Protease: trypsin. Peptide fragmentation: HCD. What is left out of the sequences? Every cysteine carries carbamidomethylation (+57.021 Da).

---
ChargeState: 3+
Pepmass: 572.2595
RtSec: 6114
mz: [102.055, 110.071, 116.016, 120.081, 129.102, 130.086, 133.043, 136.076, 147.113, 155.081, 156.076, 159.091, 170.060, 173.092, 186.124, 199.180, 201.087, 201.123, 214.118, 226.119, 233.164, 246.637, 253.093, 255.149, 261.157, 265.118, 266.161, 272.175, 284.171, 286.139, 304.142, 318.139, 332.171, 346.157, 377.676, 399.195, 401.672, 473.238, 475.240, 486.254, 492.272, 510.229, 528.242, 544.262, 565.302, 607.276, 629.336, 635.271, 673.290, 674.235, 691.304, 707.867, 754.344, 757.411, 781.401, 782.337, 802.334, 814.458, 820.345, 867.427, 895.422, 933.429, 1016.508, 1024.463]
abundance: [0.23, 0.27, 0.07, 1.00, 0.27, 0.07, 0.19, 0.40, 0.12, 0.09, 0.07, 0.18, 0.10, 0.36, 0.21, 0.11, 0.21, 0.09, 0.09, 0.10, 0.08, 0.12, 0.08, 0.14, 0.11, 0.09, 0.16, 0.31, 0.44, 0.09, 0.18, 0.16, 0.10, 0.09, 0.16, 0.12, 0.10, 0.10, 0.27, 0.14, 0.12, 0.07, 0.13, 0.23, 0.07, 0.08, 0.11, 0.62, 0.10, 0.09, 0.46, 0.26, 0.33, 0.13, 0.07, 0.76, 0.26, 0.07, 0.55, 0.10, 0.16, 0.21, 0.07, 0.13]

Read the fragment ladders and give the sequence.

The precursor ion (m/z 572.2595, charge 3+) has a neutral mass of 1713.757 Da.

The y series is read from the C-terminus and starts from water plus a proton (19.018):
y1 147.113: +128.095 = K
y2 284.171: +137.058 = H
y3 399.195: +115.024 = D
y4 528.242: +129.047 = E
y5 691.304: +163.062 = Y
y6 820.345: +129.041 = E
y7 933.429: +113.084 = L/I
From the final y ion to the full peptide (MH+): 781.33 = a gap, left open

b ions, from the N-terminus, starting at a proton (1.007):
b 475.240: +474.233 = a gap, left open
b 635.271: +160.031 = C(+57.02)
b 782.337: +147.066 = F
b 895.422: +113.085 = L/I
b 1024.463: +129.041 = E

Putting the steps together: [gap 474.233]CFLEYEDHK. This is not a full sequence. Mass does not tell L from I, so L stands for either.

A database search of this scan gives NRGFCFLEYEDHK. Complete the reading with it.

474.233 Da is NRGF, whose residues add up to 474.234.
Total: 1713.757 Da calculated, 1713.757 Da from the precursor.

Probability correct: 99%
Identified fragments: 120.081 immonium F, 782.337 b6, 635.271 b5, 820.345 y6, 691.304 y5, 284.171 y2, 136.076 immonium Y, 754.344 a6, 110.071 immonium H, 475.240 b4, 129.102 y1-H2O, 802.334 y6-H2O, 102.055 immonium E, 933.429 y7, 133.043 immonium C(cam), 895.422 b7, 266.161 y2-H2O, 318.139 b5^2+, 1024.463 b8, 528.242 y4, 399.195 y3, 147.113 y1, 401.672 y6-H2O^2+, 867.427 a7, 673.290 y5-H2O, 346.157 y5^2+, 253.093 internal-DH, 607.276 a5, 156.076 b3-NH3^2+, 130.086 y1-NH3, 510.229 y4-H2O